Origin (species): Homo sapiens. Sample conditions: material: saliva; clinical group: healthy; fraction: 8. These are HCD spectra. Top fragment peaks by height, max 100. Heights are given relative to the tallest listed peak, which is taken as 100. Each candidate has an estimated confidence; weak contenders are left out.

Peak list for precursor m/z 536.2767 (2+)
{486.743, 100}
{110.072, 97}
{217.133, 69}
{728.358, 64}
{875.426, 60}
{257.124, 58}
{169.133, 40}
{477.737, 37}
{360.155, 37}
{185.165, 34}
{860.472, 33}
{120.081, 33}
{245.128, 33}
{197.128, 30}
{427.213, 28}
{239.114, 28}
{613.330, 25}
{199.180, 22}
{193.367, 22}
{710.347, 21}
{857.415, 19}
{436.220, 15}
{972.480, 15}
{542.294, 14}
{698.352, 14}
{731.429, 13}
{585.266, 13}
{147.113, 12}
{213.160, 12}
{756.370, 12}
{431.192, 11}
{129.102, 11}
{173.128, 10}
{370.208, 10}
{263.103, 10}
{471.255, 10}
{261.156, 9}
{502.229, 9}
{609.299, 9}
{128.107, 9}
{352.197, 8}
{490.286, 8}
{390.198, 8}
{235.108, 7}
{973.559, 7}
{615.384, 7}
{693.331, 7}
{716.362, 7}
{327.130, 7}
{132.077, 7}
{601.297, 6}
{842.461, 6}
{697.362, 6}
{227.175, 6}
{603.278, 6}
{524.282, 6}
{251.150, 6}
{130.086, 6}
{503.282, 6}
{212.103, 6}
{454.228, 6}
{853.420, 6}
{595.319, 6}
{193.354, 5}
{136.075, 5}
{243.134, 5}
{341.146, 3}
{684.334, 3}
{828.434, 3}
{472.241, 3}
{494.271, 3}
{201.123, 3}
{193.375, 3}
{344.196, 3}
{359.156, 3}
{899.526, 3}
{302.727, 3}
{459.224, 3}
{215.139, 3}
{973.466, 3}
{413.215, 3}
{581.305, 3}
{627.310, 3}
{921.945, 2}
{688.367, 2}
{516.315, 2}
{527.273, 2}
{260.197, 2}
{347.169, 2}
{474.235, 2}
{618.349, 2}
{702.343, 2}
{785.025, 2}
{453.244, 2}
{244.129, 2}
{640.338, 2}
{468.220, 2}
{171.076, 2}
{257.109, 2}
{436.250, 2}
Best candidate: VPFDAATLHT
Estimated probability: 99%
Molecular formula: C49H74N12O15 | Monoisotopic mass: 1070.5397 Da | Mass error: -0.8 ppm | Explained intensity: 66% | Cleavages seen: 8 of 9 | Protein's organism: Homo sapiens | Order not shown by the fragments: H9-T10
Annotation:
* 486.743 = y9 2+
* 110.072 = imm. H
* 217.133 = int. PF-CO
* 728.358 = y7
* 875.426 = y8
* 257.124 = y2
* 169.133 = a2
* 477.737 = y9-H2O 2+
* 360.155 = int. PFD
* 120.081 = imm. F
* 245.128 = int. PF
* 197.128 = b2
* 239.114 = y2-H2O
* 613.330 = y6
* 710.347 = y7-H2O
* 857.415 = y8-H2O
* 972.480 = y9
* 542.294 = y5
* 431.192 = int. PFDA
* 370.208 = y3
* 263.103 = int. FD
* 471.255 = y4
* 502.229 = int. PFDAA
* 352.197 = y3-H2O
* 235.108 = int. FD-CO
* 601.297 = b6
* 603.278 = int. PFDAAT
* 524.282 = y5-H2O
* 251.150 = int. LH
* 595.319 = y6-H2O
* 684.334 = b7-H2O
* 344.196 = b3
* 359.156 = int. DAAT
* 459.224 = b4
* 215.139 = int. TL
* 527.273 = parent-H2O 2+
* 702.343 = b7
* 453.244 = y4-H2O
* 244.129 = int. AAT